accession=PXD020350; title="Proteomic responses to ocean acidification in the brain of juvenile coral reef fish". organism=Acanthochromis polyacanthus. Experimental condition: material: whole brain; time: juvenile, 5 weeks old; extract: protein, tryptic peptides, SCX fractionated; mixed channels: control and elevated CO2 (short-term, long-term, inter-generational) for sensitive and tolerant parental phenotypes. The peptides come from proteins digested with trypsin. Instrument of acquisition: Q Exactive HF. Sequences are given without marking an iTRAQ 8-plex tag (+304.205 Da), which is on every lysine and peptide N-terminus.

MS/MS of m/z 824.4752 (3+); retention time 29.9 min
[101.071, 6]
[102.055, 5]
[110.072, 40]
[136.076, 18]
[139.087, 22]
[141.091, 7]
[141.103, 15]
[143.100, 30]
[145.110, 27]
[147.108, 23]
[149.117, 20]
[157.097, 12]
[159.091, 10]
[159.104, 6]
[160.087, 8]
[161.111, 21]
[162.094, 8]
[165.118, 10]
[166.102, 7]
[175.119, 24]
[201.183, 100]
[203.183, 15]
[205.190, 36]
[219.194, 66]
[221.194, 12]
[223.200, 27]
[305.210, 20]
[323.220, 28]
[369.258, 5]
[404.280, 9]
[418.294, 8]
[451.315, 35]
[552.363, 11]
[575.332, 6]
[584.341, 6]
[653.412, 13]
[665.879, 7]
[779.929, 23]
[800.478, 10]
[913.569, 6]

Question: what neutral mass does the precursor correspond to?
By the relation M = (m/z − 1.00728) × 3, M is 2470.404 Da.

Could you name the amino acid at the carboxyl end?
Lysine, i.e. K.

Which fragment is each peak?
y1 +K 451.315; y2 +T 552.363; y3 +T 653.412; y4 +F 800.478; y5 +L 913.569; b1²⁺ +K 369.258; b5²⁺ 584.341; b6²⁺ +Y 665.879; b8²⁺ +LD 779.929; b5-H2O²⁺ 575.332; Imm-E 102.055; Imm-Y 136.076; intact tag 305.210

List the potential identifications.
KEAETYLDLFTTK (confidence 99%)

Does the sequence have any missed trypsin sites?
Yes, 1: after K1.